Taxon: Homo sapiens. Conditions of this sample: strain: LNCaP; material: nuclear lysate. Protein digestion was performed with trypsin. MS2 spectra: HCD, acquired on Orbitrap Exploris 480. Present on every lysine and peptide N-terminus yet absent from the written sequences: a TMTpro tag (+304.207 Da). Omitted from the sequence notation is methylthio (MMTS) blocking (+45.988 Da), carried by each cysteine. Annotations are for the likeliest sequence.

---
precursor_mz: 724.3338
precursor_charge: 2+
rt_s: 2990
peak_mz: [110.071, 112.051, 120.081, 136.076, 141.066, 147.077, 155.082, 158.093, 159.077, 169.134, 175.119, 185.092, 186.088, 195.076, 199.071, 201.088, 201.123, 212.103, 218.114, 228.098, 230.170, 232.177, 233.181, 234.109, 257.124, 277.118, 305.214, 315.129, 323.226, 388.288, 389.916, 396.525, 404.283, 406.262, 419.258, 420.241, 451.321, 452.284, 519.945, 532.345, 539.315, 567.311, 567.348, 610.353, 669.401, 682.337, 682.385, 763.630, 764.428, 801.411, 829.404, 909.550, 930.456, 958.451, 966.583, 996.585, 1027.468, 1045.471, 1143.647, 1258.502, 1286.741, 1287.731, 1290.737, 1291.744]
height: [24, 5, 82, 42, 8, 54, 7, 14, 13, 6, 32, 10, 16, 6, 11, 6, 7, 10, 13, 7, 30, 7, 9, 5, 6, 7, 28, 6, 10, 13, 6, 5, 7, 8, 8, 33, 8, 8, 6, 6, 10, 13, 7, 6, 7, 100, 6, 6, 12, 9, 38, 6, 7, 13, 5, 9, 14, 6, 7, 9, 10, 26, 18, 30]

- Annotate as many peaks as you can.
  147.077 is y1, 218.114 is y2, 420.241 is b1, 567.311 is b2, 682.337 is b3, 829.404 is b4, 958.451 is b5, 1045.471 is b6, 201.088 is y2-NH3, 315.129 is y3-NH3, 1027.468 is b6-H2O, 539.315 is a2, 801.411 is a4, 930.456 is a5, 141.066 is internal-SA-H2O, 158.093 is internal-AN-CO, 159.077 is internal-SA, 186.088 is internal-AN, 257.124 is internal-ANA, 277.118 is internal-FE, 120.081 is F immonium, 305.214 is intact tag

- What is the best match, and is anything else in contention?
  {"DFDFESANAQ": "99%"}